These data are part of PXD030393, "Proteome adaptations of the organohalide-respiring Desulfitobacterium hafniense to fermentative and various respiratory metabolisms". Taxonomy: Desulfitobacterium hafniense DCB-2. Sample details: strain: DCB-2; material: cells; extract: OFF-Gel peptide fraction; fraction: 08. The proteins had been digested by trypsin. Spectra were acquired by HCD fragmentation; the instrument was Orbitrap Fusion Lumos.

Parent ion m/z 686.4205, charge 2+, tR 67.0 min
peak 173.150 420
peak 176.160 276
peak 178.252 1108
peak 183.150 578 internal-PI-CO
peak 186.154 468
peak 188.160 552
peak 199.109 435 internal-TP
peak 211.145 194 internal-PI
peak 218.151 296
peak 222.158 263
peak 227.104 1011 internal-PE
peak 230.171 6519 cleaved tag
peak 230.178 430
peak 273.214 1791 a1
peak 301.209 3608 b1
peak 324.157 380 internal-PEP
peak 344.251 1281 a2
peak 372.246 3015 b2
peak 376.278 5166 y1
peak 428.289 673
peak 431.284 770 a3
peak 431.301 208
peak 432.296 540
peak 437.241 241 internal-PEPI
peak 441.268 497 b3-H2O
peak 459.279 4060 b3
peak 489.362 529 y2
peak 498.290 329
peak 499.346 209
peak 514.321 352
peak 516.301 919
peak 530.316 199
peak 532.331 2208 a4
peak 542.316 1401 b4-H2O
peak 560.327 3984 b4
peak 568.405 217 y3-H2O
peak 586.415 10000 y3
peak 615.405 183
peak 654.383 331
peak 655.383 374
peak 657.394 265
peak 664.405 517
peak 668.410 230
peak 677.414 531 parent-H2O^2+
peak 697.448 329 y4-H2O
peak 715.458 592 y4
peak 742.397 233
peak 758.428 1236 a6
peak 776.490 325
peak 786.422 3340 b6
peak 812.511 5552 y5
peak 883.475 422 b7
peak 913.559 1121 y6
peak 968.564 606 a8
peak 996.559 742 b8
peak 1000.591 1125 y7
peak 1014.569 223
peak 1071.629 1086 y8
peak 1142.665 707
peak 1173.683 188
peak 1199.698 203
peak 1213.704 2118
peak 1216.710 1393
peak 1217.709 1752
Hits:
1. [TMT6plex]-AASTPEPIK[TMT6plex] (prob. 99%)
Precursor error: +6.5 ppm
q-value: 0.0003
Measured neutral mass: 1370.826 Da
Cleavage: one end was not made by the enzyme
Residues whose order the peaks leave open: none